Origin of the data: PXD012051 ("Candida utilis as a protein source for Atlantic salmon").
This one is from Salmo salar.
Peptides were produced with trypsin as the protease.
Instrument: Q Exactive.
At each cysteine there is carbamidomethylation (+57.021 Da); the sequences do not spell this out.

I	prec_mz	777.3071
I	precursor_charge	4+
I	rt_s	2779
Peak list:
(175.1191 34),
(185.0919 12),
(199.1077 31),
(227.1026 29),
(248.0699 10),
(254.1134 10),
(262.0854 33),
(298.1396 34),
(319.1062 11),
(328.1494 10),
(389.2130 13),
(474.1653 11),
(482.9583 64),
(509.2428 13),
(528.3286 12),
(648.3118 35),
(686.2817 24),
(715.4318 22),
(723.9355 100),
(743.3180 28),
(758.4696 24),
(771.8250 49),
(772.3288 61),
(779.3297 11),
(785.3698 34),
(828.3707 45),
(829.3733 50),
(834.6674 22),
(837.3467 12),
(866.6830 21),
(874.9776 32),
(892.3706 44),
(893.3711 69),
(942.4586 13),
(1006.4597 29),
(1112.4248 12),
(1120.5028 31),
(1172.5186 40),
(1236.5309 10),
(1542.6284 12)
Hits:
1. TCTEPPPTCGSSCEGPSEEEEHCVVDR | 90%
Bond coverage: 8 of 26; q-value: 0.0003; Protein: Properdin (LOC106566833, A0A1S3LII4); Protein positions: 153-179; Taxon: Salmo salar; Observed mass: 3105.199 Da; Residues the ladder does not order: T1-C2, T3-P6, P7-E14, P16-E21, C23-V24, V25-D26
Peak labels: 175.1191 y1 | 389.2130 y3 | 648.3118 y5 | 785.3698 y6 | 743.3180 y12(2+) | 1542.6284 y13 | 771.8250 y13(2+) | 262.0854 b2 | 686.2817 b6 | 474.1653 b4-H2O | 319.1062 internal-TCG | 328.1494 internal-TEP | 772.3288 y13(2+) iso1